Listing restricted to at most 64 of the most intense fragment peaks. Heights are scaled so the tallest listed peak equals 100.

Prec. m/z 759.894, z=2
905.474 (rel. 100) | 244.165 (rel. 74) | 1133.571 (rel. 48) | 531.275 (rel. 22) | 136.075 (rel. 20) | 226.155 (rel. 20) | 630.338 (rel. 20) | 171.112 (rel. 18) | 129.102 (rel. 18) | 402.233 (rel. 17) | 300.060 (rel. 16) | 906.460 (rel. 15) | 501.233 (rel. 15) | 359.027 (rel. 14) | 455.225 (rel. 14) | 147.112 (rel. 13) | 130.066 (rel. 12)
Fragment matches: y1 at 147.112, y2 at 244.165, y4 at 402.233, y5 at 531.275, y6 at 630.338, y8 at 905.474, y10 at 1133.571, b2 at 171.112, b5 at 501.233, y1-H2O at 129.102, y2-H2O at 226.155
Candidates:
  IGTNDLFQVESAPK: 0.99
Modifications: none
Matched intensity: 80%
Bond coverage: 9 of 13
Protein: Regulatory protein SIR4 (SIR4, P11978)
Residues: 601-614
Order not fixed by the main ion series: I1-G2, T3-N4, F7-Q8, S11-A12

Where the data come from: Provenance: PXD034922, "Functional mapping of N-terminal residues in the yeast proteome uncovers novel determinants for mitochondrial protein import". organism=Saccharomyces cerevisiae. Recorded for this sample: strain: BY4741; material: cells; genotype: NAT3-protein A tagged; treatment: bait Nat3p (NatB); extract: IgG affinity purification of translating ribosomes (sel-TRAP). Protease used: trypsin. Instrument used: Q Exactive. Fragmentation used: HCD.